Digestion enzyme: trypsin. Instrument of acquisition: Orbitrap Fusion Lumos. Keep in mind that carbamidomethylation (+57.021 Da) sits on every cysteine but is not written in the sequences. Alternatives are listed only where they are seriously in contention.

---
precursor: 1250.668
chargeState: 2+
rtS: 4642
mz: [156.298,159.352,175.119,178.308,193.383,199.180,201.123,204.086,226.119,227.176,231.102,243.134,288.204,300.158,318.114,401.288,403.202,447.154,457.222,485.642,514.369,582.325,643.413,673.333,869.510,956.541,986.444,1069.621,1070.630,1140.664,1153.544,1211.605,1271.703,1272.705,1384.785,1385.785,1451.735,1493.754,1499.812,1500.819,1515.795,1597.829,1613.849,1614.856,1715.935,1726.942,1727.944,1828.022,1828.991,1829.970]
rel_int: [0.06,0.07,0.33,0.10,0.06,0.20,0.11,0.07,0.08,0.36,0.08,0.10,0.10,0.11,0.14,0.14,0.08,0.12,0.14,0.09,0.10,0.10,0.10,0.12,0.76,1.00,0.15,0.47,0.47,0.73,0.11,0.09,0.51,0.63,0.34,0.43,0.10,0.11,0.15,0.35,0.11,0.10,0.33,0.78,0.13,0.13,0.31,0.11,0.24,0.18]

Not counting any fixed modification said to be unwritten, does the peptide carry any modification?
Yes, it is modified: oxidation on M11.

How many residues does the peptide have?
21 residues in total.

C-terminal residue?
Arginine, written R.

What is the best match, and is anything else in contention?
LNEGEELEELM(+15.99)KLSPEELLLR
Est. probability: 90%
Alternative assignments: none

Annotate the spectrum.
mz,ion
175.119,y1
288.204,y2
401.288,y3
514.369,y4
643.413,y5
869.510,y7
956.541,y8
1069.621,y9
1070.630,y9 M+1
1715.935,y14
1828.991,y15

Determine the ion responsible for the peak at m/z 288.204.
The annotation at m/z 288.204 is y2, which stands for the last 2 residues (LR), charge 1+.